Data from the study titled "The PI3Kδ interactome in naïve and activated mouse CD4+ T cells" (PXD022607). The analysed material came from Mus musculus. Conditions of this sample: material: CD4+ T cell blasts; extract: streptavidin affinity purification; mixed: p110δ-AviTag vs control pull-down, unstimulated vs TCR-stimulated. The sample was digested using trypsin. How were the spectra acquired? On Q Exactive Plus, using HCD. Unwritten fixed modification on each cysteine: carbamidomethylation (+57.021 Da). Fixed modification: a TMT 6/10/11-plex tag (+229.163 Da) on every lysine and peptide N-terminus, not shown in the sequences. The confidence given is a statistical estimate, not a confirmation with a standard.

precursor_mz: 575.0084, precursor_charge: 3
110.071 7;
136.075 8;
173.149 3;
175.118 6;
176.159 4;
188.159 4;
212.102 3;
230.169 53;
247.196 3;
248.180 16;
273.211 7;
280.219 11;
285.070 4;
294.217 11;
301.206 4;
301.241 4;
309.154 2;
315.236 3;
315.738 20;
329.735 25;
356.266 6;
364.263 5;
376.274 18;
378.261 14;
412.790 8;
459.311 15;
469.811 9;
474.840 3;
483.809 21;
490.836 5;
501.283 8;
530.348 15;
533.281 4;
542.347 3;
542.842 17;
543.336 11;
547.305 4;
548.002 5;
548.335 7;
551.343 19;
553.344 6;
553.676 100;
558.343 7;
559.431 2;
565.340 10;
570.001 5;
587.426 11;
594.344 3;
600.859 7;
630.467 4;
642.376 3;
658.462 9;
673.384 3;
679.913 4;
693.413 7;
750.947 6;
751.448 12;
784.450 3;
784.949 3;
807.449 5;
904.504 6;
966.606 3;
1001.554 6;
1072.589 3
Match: KAPPNYAM[Oxidation]K, probability 99%
Modifications: oxidation on M8
Chemical formula: C70[13C]12H134N15[15N]3O19S
Precursor error: -4.2 ppm
Matched intensity: 59%
Cleavages seen: 7 of 8
Protein: RNA polymerase-associated protein RTF1 homolog (Rtf1, A2AQ19)
Protein positions: 509-517
Neutral mass: 1722.003 Da
Order not fixed by the main ion series: P4-N5
What each peak is: 553.676 (prec-CH4SO+++); 230.169 (cleaved tag); 329.735 (b2++); 483.809 (b5++); 376.274 (y1); 459.311 (y2-CH4SO); 530.348 (y3-CH4SO); 378.261 (b3++); 587.426 (b1); 294.217 (b1++); 565.340 (b6++); 658.462 (b2); 136.075 (Y immonium); 501.283 (y7-CH4SO++); 693.413 (y4-CH4SO); 600.859 (b7++); 1001.554 (y7-CH4SO); 904.504 (y6-CH4SO); 807.449 (y5-CH4SO); 533.281 (y7++); 630.467 (a2); 594.344 (y3); 1072.589 (y8-CH4SO); 966.606 (b5); 309.154 (internal-PPN); 559.431 (a1)